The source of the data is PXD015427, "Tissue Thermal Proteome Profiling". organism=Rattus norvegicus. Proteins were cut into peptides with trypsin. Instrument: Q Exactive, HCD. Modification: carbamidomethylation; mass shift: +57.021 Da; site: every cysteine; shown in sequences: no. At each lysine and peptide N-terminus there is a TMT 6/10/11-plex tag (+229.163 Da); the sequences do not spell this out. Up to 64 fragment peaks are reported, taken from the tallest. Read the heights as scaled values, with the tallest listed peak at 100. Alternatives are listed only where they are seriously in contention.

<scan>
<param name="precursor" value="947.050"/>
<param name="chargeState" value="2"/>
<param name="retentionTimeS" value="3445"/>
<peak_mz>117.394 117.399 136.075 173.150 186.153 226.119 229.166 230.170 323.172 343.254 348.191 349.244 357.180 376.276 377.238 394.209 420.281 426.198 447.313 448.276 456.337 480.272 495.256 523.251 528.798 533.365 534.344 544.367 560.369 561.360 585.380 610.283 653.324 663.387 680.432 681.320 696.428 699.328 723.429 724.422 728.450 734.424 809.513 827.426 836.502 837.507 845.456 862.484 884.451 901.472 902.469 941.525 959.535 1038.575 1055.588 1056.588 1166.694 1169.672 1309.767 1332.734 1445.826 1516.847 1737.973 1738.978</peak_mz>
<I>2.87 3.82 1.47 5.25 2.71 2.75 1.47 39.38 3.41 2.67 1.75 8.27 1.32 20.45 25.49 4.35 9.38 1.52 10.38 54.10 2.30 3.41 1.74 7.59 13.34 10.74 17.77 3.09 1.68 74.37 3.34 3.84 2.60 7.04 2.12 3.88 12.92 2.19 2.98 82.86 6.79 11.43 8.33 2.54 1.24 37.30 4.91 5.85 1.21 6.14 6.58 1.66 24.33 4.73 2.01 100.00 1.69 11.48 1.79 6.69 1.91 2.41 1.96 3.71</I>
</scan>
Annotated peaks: y(1) +K (376.28); y(2) +A (447.31); y(3) +S (534.34); y(4) +E (663.39); y(5) +A (734.42); y(6) +Q (862.48); y(7) +P (959.54); y(7)++ (480.27); y(8) +P (1056.59); y(8)++ (528.80); y(9) +L (1169.67); y(10) +Y (1332.73); y(11) +I (1445.83); y(12) +A (1516.85); b(1) +F (377.24); b(2) +A (448.28); b(3) +I (561.36); b(4) +Y (724.42); b(5) +L (837.51); y(6)-NH3 (845.46); y(7)-H2O (941.53); y(8)-H2O (1038.58); a(1) (349.24); a(2) (420.28); a(3) (533.37); a(4) (696.43); a(5) (809.51); internal-PQ (226.12); internal-PPQ (323.17); internal-AIY (348.19); internal-PPQA (394.21); internal-PQAE (426.20); internal-PPQAE (523.25); internal-PPQAES (610.28); immonium Y (136.08); cleaved tag (230.17)
Suggested sequence: FAIYLPPQAESAK
Conf.: confident, 99%
Modifications: only the fixed ones | Molecular formula: C84[13C]8H143N17[15N]2O23 | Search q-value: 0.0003 | Protein: S-formylglutathione hydrolase (Esd, B0BNE5) | Organism: Rattus norvegicus | Measured neutral mass: 1892.085 Da | Order taken from the database: none
Looks chimeric with: LLEPGSLGGIPSPAK, charge 2, m/z 947.58; its peaks: b(2) (456.34); y(3) (544.37); b(3) (585.38); y(5) (728.45); b(10) (1166.69); y(12) (1309.77)